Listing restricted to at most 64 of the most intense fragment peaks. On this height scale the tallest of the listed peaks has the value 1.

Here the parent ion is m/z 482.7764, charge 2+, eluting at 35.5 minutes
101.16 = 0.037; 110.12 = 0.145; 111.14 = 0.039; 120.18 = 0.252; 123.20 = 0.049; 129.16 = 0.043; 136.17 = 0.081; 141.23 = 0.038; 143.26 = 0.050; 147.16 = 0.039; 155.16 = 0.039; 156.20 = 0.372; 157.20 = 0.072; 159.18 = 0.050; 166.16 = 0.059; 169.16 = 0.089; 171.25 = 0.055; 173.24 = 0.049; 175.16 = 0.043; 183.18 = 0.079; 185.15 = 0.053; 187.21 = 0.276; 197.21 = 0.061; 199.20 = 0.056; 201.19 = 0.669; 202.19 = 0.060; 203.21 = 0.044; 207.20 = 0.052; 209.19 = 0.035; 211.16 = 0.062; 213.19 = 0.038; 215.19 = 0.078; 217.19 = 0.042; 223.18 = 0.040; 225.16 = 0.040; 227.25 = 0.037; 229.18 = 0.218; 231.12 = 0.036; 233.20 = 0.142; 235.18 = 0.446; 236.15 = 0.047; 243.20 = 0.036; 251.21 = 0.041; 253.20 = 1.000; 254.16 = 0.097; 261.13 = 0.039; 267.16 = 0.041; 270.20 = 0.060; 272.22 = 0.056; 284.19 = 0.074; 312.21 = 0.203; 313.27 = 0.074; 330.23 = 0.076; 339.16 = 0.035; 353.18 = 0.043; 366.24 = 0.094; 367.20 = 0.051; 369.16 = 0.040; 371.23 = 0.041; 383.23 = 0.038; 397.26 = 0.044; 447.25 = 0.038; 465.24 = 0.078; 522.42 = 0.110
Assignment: DLTIGVLPH
Certainty: very high, 99%
Calculated mass: 963.5389 Da
Explained intensity: 53%
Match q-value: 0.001
Source protein: Chitinase-like protein EN03 isoform X1 (LOC413324, A0A7M7IRR6)
Organism: Apis mellifera
Order not fixed by the main ion series: D1-L2
Marked peaks:
mz,ion
156.20,y1
253.20,y2
366.24,y3
233.20,y4++
522.42,y5
229.18,b2
330.23,b3
235.18,y2-H2O
211.16,b2-H2O
312.21,b3-H2O
201.19,a2
110.12,immonium H

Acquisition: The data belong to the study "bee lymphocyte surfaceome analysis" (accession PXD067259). Derived from Apis mellifera. The sample: material: hemocytes; extract: cell-surface tryptic shaving peptides. The sample was digested using trypsin. The mass spectrometer used was Orbitrap Exploris 240, with HCD as the fragmentation method. Expect fragment mass errors of up to 0.5 m/z.